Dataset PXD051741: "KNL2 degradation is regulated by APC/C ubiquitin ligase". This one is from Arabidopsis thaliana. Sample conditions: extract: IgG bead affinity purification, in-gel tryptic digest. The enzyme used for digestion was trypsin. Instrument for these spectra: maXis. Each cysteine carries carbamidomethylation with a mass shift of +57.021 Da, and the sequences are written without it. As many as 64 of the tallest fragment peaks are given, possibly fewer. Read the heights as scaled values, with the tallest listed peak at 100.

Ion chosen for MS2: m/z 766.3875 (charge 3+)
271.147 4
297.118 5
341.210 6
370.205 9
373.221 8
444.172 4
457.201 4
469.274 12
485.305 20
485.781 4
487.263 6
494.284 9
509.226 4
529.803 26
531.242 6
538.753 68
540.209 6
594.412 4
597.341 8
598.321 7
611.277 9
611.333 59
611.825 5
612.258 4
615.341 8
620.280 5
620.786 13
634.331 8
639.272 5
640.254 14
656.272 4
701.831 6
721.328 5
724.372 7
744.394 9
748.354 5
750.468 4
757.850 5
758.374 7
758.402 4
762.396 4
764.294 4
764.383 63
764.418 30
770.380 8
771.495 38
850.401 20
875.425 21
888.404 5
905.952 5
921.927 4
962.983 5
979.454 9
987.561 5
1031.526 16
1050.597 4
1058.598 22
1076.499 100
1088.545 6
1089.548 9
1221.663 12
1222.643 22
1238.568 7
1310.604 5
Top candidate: KRPVLYTEAYPESEFNPTR [99%]
Mods: none
Formula: C104H157N27O32
Theoretical neutral mass: 2296.1488 Da
Precursor mass error: -3.5 ppm
Share of listed intensity explained: 47%
Backbone bonds with an ion: 9 of 18
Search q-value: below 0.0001
Neutral mass: 2296.141 Da
Residues whose order the peaks leave open: K1-L5, Y6-E8, S13-E14, P17-R19
Fragment ions: y3 = 373.221 | y4 = 487.263 | b8(2+) = 494.284 | b9(2+) = 529.803 | y9(2+) = 538.753 | b5 = 594.412 | y10-H2O(2+) = 611.277 | b10(2+) = 611.333 | y10(2+) = 620.280 | y5 = 634.331 | b12(2+) = 724.372 | y7 = 850.401 | b15(2+) = 905.952 | b16(2+) = 962.983 | y8 = 979.454 | b8 = 987.561 | b9 = 1058.598 | y9 = 1076.499 | b10 = 1221.663 | y11 = 1310.604